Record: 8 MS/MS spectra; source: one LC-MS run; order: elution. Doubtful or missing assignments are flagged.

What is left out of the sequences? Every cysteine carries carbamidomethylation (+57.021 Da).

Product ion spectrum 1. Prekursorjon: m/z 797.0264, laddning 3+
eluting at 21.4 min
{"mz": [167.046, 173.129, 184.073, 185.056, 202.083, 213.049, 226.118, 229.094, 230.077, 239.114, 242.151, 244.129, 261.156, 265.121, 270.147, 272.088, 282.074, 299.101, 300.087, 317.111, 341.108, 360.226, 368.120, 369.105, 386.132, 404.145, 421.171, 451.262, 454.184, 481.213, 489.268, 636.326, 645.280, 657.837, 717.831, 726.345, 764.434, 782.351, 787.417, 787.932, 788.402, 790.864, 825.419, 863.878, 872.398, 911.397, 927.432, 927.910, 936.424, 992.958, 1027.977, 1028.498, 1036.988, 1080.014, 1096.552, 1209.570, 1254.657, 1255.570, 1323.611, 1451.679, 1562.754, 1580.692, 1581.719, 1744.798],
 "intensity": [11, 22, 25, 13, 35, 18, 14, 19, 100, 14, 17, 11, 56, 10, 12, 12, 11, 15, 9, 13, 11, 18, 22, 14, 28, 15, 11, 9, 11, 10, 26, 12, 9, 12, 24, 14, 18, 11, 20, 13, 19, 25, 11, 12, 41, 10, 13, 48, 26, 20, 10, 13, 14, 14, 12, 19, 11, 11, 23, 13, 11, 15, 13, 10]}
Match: NDSSLQYEQNNDTDKFEVNK at M+1
P(correct): 99%
Modified residues: none
Chemical formula: C99H150N28O41
Theoretical neutral mass: 2387.0513 Da
Matched intensity: 65%
Fragment annotation:
261.156,y2 +NK
360.226,y3 +V
489.268,y4 +E
636.326,y5 +F
764.434,y6 +K
1209.570,y10
1323.611,y11 +N
1451.679,y12 +Q
726.345,y12²⁺
1580.692,y13 +E
790.864,y13²⁺
872.398,y14²⁺ +Y
936.424,y15²⁺ +Q
992.958,y16²⁺ +L
1080.014,y18²⁺ +SS
230.077,b2 +ND
317.111,b3 +S
404.145,b4 +S
645.280,b6 +LQ
244.129,y2-NH3
717.831,y12-NH3²⁺
782.351,y13-NH3²⁺
863.878,y14-NH3²⁺
927.432,y15-H2O²⁺
927.910,y15-NH3²⁺
1027.977,y17-NH3²⁺
213.049,b2-NH3
299.101,b3-H2O
300.087,b3-NH3
386.132,b4-H2O
202.083,a2
229.094,internal NN
242.151,internal LQ
421.171,internal QYE

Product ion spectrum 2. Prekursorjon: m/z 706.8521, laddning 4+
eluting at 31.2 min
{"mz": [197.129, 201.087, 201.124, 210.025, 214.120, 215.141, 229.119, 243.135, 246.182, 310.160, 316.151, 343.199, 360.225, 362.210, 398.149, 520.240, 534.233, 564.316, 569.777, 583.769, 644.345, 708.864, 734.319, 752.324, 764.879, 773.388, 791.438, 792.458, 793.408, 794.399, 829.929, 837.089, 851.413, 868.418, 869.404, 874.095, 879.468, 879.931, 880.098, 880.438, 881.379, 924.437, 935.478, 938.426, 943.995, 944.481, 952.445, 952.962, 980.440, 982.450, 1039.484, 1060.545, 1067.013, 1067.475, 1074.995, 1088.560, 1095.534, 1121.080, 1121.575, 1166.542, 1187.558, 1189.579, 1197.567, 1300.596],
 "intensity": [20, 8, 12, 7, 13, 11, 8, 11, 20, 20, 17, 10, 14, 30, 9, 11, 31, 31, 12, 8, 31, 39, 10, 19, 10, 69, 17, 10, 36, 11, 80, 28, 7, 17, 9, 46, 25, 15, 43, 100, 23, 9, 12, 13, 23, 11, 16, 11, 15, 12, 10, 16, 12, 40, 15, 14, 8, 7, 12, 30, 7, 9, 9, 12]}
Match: SVEMHK[Biotin]EVLEEARPGDNIGFNVK
P(correct): 90%
Modified residues: biotinylation on K6
Chemical formula: C122H194N34O39S2
Theoretical neutral mass: 2823.3684 Da
Matched intensity: 68%
Fragment annotation:
246.182,y2 +VK
360.225,y3 +N
564.316,y5 +GF
791.438,y7 +NI
1060.545,y10 +PGD
644.345,y12²⁺ +AR
708.864,y13²⁺ +E
773.388,y14²⁺ +E
829.929,y15²⁺ +L
879.468,y16²⁺ +V
943.995,y17²⁺ +E
1121.080,y18²⁺ +K[Biotin]
1189.579,y19²⁺ +H
793.408,y19³⁺
837.089,y20³⁺ +M
880.098,y21³⁺ +E
316.151,b3 +SVE
938.426,b6 +MHK[Biotin]
1067.475,b7 +E
534.233,b7²⁺
1166.542,b8 +V
583.769,b8²⁺
343.199,y3-NH3
764.879,y14-NH3²⁺
935.478,y17-NH3²⁺
201.087,internal EA
201.124,internal VE-CO
214.120,internal NV
215.141,internal LE-CO
229.119,internal VE
243.135,internal LE
398.149,internal EMH
752.324,internal EMHK[Biotin]
880.438,y21³⁺ M+1
1121.575,y18²⁺ M+1

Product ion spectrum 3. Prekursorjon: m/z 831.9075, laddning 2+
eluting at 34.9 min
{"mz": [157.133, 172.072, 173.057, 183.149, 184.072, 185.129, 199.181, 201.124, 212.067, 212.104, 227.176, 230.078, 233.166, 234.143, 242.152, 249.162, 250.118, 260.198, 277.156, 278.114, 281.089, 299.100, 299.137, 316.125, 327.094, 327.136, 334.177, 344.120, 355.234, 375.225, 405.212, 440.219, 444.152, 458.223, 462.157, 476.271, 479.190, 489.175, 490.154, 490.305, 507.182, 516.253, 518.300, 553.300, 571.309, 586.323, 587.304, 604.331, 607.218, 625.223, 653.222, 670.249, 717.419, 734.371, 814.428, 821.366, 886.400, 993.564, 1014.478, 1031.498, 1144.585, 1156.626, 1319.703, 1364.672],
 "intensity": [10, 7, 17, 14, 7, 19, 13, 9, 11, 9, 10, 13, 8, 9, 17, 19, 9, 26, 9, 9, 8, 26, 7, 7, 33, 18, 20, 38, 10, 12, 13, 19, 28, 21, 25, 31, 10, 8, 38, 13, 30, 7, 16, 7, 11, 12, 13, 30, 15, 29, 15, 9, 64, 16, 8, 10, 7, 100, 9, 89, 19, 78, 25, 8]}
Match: N[Deamidated]GGNYYYILQTDIK
P(correct): 95%
Modified residues: deamidation on N1
Chemical formula: C76H111N17O25
Theoretical neutral mass: 1661.7937 Da
Matched intensity: 65%
Fragment annotation:
260.198,y2 +IK
375.225,y3 +D
476.271,y4 +T
604.331,y5 +Q
717.419,y6 +L
993.564,y8 +YI
1156.626,y9 +Y
1319.703,y10 +Y
173.057,b2 +N[Deamidated]G
230.078,b3 +G
344.120,b4 +N
507.182,b5 +Y
670.249,b6 +Y
586.323,y5-H2O
587.304,y5-NH3
212.067,b3-H2O
327.094,b4-NH3
489.175,b5-H2O
490.154,b5-NH3
653.222,b6-NH3
316.125,a4
479.190,a5
172.072,internal GN
199.181,internal IL-CO
227.176,internal IL
242.152,internal LQ
249.162,internal YI-CO
250.118,internal NY-CO
277.156,internal YI
278.114,internal NY
299.137,internal YY-CO
327.136,internal YY
355.234,internal ILQ
440.219,internal YYI
458.223,internal LQTD
518.300,internal YILQ
553.300,internal YYIL

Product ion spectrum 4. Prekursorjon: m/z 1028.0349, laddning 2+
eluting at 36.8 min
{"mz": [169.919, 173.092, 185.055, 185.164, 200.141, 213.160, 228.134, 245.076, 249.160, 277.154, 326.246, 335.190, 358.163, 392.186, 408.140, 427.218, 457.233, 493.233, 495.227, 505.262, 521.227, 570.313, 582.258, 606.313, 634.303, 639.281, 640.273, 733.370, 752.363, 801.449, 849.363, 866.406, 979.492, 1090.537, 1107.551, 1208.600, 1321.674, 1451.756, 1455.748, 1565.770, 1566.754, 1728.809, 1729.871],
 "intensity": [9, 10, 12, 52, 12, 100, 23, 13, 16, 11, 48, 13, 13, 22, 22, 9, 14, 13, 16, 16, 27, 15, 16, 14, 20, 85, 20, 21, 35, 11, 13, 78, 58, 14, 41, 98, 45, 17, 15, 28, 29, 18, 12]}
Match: VLLYDEITQINIGSCSTK at M+1
P(correct): 99%
Modified residues: only the fixed ones
Chemical formula: C89H148N22O31S
Theoretical neutral mass: 2053.0402 Da
Matched intensity: 79%
Fragment annotation:
335.190,y3 +STK
495.227,y4 +C
582.258,y5 +S
639.281,y6 +G
752.363,y7 +I
866.406,y8 +N
979.492,y9 +I
1107.551,y10 +Q
1208.600,y11 +T
1321.674,y12 +I
1565.770,y14 +DE
1728.809,y15 +Y
213.160,b2 +VL
326.246,b3 +L
733.370,b6 +YDE
1090.537,y10-NH3
185.164,a2
200.141,internal IN-CO
228.134,internal IN
245.076,internal DE
249.160,internal LY-CO
277.154,internal LY
358.163,internal DEI
392.186,internal LYD
408.140,internal YDE
521.227,internal LYDE

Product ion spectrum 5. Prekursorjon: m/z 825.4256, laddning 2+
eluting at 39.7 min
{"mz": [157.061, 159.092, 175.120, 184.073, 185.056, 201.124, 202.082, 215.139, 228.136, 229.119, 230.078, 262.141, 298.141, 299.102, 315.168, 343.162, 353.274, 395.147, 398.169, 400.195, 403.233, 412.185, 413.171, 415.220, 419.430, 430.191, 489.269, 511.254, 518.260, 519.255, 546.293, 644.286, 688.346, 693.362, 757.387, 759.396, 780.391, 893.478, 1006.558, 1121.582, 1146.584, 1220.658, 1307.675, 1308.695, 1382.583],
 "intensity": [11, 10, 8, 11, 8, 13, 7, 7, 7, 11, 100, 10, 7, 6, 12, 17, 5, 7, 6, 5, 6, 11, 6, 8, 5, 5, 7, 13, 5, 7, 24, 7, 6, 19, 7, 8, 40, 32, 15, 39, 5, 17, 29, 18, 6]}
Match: NN[Deamidated]ISVDIISFGNIDK
P(correct): 50%
Alternatives: N[Deamidated]NISVDIISFGNIDK (prob. 45%)
The site of the modification is ambiguous.
Fragment annotation under the best match:
262.141,y2 +DK
489.269,y4 +NI
546.293,y5 +G
693.362,y6 +F
780.391,y7 +S
893.478,y8 +I
1006.558,y9 +I
1121.582,y10 +D
1220.658,y11 +V
1307.675,y12 +S
230.078,b2 +NN[Deamidated]
343.162,b3 +I
430.191,b4 +S
644.286,b6 +VD
757.387,b7 +I
759.396,y14-H2O²⁺
412.185,b4-H2O
413.171,b4-NH3
511.254,b5-H2O
202.082,a2
315.168,a3
201.124,internal IS
228.136,internal NI
229.119,internal N[Deamidated]I
415.220,internal N[Deamidated]ISV

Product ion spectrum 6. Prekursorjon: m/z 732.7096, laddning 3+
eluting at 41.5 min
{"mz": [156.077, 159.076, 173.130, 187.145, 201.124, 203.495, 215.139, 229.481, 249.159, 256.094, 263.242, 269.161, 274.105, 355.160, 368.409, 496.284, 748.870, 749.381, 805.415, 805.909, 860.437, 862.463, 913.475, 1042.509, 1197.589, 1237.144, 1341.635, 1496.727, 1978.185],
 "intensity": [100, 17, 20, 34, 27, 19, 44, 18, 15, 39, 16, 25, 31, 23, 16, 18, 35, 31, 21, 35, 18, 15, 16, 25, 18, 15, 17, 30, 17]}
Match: GDTVTLIGEIDEDVDKNILH
P(correct): 90%
Modified residues: none
Chemical formula: C94H154N24O36
Theoretical neutral mass: 2195.0958 Da
Matched intensity: 66%
Fragment annotation:
156.077,y1 +H
269.161,y2 +L
496.284,y4 +NI
1197.589,y10
1496.727,y13 +GEI
748.870,y13²⁺
805.415,y14²⁺ +I
274.105,b3 +GDT
256.094,b3-H2O
355.160,b4-H2O
173.130,internal TV-CO
187.145,internal TL-CO
201.124,internal TV
215.139,internal TL
805.909,y14²⁺ M+1

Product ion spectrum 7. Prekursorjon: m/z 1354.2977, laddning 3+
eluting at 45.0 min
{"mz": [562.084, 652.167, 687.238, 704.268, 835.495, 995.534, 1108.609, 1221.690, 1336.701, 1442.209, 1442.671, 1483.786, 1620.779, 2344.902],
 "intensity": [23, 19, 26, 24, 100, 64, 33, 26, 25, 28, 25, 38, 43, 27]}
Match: ENNNSYVNQDGN[Deamidated]NTEQHQVDYIFDILCPTYITLK
P(correct): 15%
Alternatives: ENNNSYVNQDGNN[Deamidated]TEQHQVDYIFDILCPTYITLK (prob. 15%); ENNNSYVNQDGNNTEQHQVDYIFDILCPTYITLK at M+1 (prob. 15%)
Deamidation and a 13C precursor both add about 1 Da.
Fragment annotation under the best match:
835.495,y7
995.534,y8 +C
1108.609,y9 +L
1221.690,y10 +I
1336.701,y11 +D
1483.786,y12 +F
1442.209,y24²⁺
1620.779,y27²⁺ +NQD
704.268,b6-H2O

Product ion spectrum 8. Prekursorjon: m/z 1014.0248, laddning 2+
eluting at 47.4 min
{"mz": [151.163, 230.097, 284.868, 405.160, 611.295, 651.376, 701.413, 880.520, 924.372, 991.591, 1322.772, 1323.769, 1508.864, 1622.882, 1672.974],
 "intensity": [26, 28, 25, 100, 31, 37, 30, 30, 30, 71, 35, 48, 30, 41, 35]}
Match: CPFN[Deamidated]GQFAILAGVYEVIK
P(correct): 55%
Fragment annotation:
651.376,y5
991.591,y9
1322.772,y12 +FAI
1622.882,y15 +N[Deamidated]GQ
405.160,b3 +CPF
230.097,a2
1323.769,y12 M+1

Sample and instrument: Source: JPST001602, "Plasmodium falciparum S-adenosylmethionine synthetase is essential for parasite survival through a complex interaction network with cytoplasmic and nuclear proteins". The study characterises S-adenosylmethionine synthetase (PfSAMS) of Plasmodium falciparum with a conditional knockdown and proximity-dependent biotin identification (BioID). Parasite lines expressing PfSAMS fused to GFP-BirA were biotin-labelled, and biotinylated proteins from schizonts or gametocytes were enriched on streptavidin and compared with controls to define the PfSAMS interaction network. Proteins were subjected to digestion with trypsin. Fragmentation by HCD.